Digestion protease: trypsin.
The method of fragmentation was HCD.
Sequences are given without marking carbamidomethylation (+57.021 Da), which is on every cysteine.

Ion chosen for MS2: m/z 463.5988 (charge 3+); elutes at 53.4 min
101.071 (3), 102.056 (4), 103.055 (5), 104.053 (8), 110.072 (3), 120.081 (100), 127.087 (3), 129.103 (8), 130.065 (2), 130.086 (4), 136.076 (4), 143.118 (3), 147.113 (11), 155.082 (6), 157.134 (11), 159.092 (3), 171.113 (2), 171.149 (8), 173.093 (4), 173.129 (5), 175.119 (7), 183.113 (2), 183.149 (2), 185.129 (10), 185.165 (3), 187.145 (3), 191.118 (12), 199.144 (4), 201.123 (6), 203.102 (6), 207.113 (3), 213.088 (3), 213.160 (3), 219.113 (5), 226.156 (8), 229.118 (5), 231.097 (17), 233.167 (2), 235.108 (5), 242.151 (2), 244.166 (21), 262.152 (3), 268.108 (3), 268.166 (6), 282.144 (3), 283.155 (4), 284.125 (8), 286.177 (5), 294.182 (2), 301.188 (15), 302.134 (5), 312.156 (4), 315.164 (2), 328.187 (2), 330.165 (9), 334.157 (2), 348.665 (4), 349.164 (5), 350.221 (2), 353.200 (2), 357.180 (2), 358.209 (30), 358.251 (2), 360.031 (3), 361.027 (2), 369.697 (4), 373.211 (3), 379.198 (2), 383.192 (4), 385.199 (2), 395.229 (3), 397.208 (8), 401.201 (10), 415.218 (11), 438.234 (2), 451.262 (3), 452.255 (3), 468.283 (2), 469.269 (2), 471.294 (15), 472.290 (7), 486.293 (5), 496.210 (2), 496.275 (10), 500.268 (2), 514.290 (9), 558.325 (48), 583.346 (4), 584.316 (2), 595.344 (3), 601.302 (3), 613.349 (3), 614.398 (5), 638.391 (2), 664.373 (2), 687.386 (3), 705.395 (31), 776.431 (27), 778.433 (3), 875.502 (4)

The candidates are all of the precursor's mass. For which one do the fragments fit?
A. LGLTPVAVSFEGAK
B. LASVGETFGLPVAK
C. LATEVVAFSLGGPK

Choice C (LATEVVAFSLGGPK). For the b and y ions, the match counts are 2 for A, 2 for B and 14 for C.

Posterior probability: 99%
Labelled peaks: 102.06: E immonium | 120.08: F immonium | 127.09: GP-CO internal | 129.10: y1-H2O | 130.09: y1-NH3 | 143.12: VA-CO internal | 147.11: y1 | 155.08: GP internal | 157.13: a2 | 171.11: VA internal | 171.15: VV-CO internal | 173.09: AT internal | 173.13: SL-CO internal | 183.11: SL-H2O internal | 185.13: b2 | 191.12: AF-CO internal | 199.14: VV internal | 201.12: SL internal | 203.10: TE-CO internal | 207.11: FS-CO internal | 213.09: TE-H2O internal | 219.11: AF internal | 226.16: y2-H2O | 229.12: EV internal | 231.10: TE internal | 235.11: FS internal | 244.17: y2 | 268.17: b3-H2O | 284.13: ATE-H2O internal | 286.18: b3 | 301.19: y3 | 302.13: ATE internal | 312.16: TEV-H2O internal | 315.16: SLGG internal | 328.19: EVV internal | 330.17: TEV internal | 353.20: y7++ | 358.21: y4 | 397.21: b4-H2O | 401.20: ATEV internal | 415.22: b4 | 471.29: y5 | 486.29: a5 | 496.28: b5-H2O | 514.29: b5 | 558.33: y6 | 595.34: b6-H2O | 687.39: y7-H2O | 705.40: y7 | 776.43: y8 | 875.50: y9